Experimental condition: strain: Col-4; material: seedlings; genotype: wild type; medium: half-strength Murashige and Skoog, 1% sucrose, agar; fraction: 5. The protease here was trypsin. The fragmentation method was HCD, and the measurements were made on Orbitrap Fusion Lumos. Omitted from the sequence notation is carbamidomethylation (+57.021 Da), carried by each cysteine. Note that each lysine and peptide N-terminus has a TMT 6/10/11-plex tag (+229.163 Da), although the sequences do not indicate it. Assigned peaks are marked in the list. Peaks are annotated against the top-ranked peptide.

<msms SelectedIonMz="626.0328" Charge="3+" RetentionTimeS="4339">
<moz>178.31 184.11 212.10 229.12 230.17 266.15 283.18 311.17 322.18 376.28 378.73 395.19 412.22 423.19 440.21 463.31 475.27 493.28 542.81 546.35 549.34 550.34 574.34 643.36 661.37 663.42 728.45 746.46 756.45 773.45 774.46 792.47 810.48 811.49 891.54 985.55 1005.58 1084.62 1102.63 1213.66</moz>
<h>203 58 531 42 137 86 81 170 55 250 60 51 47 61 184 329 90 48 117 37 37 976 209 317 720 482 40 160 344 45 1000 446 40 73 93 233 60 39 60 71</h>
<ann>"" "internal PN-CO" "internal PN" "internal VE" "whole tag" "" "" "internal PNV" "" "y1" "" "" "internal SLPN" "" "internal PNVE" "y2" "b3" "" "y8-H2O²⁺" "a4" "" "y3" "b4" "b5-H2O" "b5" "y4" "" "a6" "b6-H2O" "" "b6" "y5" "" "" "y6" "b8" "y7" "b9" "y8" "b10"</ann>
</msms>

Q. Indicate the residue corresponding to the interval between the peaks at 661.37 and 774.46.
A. Measured gap 113.09 versus residue mass 113.08: a match to leucine or isoleucine (L/I).

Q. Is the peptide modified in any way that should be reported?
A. No, none.

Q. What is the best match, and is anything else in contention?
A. ASSVSLPNVEISSK 99%

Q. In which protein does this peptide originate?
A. Serine hydroxymethyltransferase 3, chloroplastic (SHM3, Q94JQ3), residues 61 to 74 (not unique: other genes encoding it, 1).

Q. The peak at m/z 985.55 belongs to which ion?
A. m/z 985.55 is labelled b8, which refers to the first 8 residues (ASSVSLPN), charge 1+.

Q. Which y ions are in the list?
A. y1, y2, y3, y4, y5, y6, y7 and y8.